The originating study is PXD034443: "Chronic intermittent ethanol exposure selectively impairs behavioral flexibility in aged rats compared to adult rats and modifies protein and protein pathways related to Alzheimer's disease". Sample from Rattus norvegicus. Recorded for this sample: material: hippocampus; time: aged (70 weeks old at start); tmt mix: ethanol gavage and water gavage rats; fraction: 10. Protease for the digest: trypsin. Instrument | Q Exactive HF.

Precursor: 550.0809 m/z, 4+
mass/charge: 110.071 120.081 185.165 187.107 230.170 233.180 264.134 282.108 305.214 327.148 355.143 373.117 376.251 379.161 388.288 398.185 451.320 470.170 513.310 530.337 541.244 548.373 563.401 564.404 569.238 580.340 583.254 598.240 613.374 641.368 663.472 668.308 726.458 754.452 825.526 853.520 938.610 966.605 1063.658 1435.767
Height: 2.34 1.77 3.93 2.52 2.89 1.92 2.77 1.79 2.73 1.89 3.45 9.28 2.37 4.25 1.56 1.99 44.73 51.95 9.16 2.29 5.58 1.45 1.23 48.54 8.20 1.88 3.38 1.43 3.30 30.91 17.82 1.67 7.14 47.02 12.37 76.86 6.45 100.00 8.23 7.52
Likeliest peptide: (tmtpro)-AHQLVLPPC(cam)DVVIK(tmtpro) [0.99]
PTMs: a TMTpro tag on the N-terminus, carbamidomethylation on C9 and a TMTpro tag on K14 | Elemental formula: C88[13C]14H171N21[15N]4O25S | Monoisotopic mass: 2196.2950 Da | Explained intensity: 92% | Measured neutral mass: 2196.294 Da
Interpreted peaks: 451.32 [y1], 564.40 [y2], 663.47 [y3], 376.25 [b1], 513.31 [b2], 641.37 [b3], 754.45 [b4], 853.52 [b5], 966.61 [b6], 1063.66 [b7], 1435.77 [b10], 613.37 [a3], 726.46 [a4], 825.53 [a5], 938.61 [a6], 355.14 [internal-PPC(cam)], 373.12 [internal-PC(cam)D], 470.17 [internal-PPC(cam)D], 569.24 [internal-PPC(cam)DV], 668.31 [internal-PPC(cam)DVV], 110.07 [imm. H], 305.21 [cleaved tag]